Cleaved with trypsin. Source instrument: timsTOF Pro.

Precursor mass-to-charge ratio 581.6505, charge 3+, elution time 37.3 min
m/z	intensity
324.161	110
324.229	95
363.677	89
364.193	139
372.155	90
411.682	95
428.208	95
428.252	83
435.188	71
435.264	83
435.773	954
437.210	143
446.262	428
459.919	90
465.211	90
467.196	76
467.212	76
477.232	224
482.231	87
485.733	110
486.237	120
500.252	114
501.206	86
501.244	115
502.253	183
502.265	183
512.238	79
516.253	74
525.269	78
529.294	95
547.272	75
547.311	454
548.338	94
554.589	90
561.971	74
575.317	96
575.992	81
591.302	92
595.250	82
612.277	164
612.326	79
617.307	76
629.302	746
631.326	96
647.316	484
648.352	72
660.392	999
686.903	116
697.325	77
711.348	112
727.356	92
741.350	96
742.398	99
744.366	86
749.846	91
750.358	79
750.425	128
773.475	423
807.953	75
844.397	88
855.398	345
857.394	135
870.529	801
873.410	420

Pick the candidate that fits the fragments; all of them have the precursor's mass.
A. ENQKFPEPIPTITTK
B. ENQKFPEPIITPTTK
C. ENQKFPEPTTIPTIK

B - ENQKFPEPIITPTTK.

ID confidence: 99%
Peak labels: b5(2+) 324.161 | int. PII 324.229 | b6-H2O(2+) 363.677 | b3 372.155 | b7-H2O(2+) 428.208 | y4-H2O 428.252 | y8(2+) 435.773 | b7(2+) 437.210 | y4 446.262 | b4-H2O 482.231 | b8(2+) 485.733 | b8(2+) 13C 486.237 | b4 500.252 | int. KFPE 502.265 | y5-H2O 529.294 | y5 547.311 | b5-H2O 629.302 | b5 647.316 | y6 660.392 | b6 744.366 | y13(2+) 750.425 | y7 773.475 | b7-H2O 855.398 | y8 870.529 | b7 873.410